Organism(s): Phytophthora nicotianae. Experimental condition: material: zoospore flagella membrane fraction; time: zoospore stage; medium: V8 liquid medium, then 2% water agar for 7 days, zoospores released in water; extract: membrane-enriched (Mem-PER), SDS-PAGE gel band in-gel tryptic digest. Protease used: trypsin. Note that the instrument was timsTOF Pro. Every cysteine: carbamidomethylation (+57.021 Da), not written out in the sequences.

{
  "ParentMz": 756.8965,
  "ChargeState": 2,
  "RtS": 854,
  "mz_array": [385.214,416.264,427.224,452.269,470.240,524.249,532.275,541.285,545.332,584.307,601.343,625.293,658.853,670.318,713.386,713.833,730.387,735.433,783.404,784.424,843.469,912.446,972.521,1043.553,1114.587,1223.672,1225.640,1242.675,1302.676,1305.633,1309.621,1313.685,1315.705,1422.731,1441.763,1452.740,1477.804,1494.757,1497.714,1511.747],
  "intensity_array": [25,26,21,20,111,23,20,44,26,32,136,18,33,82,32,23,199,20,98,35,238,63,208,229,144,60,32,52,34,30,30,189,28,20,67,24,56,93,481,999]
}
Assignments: y4 = 416.264; y6 = 601.343; y7 = 730.387; y8 = 843.469; y9 = 972.521; y10 = 1043.553; y11 = 1114.587; y13 = 1313.685; b5 = 470.240; b7 = 670.318; b8 = 783.404; b9 = 912.446; b6-NH3 = 524.249
Candidate: AQAQAAEIEGQAAVR - 0.99
Molecular formula: C62H105N21O23
Theoretical neutral mass: 1511.7692 Da
Explained intensity: 43%
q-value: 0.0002
Stretches of unproven order: A1-Q2, A3-Q4, G10-Q11, A12-R15